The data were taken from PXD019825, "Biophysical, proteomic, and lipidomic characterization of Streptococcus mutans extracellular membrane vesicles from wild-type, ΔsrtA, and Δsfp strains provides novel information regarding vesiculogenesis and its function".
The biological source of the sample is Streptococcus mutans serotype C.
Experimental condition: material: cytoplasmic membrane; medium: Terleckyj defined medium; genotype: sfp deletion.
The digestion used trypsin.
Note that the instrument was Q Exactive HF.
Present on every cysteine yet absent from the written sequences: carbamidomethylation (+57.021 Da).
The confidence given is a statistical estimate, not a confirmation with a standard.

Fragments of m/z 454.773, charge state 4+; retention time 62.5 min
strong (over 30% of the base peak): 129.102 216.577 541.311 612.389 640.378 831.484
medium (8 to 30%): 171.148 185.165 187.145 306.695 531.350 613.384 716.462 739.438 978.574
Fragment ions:
- y5, 531.350
- y7 +GK, 716.462
- y8 +D, 831.484
- y9 +F, 978.574
- b5, 541.311
- b6 +V, 640.378
- b7 +V, 739.438
- y1-H2O, 129.102
- a2, 185.165
Proposed peptide: VIRDGVVVFDGKLASLK
Posterior probability: 90%
Modified residues: none
Formula: C83H142N22O23
Explained intensity: 61%
Bonds covered: 7 of 16
Source protein: Translation initiation factor IF-2 (infB, Q8DVP9)
Position in protein: 859-875
Species: Streptococcus mutans
Neutral mass: 1815.063 Da
Stretches of unproven order: V1-G5, G11-K12, L13-K17